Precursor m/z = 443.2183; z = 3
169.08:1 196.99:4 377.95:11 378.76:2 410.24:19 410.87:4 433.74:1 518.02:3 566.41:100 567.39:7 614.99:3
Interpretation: VPPPPPC[Carbamidomethyl]C[Carbamidomethyl]HPR[Methyl]
Certainty: 35%
Lower-ranked matches: anything else (65%)
Precursor neutral mass: 1326.633 Da
Ion assignments: 196.99 [b2] | 377.95 [y9^3+] | 410.24 [y10^3+] | 518.02 [y8^2+] | 566.41 [y9^2+] | 614.99 [y10^2+]

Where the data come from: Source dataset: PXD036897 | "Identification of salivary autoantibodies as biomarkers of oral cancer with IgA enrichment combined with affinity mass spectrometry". Sampled organism(s): Homo sapiens. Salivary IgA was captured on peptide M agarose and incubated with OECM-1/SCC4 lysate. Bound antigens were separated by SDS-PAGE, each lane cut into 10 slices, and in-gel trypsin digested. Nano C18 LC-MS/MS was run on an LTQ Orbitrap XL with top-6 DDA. The protein sample was treated with trypsin for digestion. Acquisition: CID on LTQ Orbitrap XL. The fragment scans are low resolution (about ±0.5 m/z).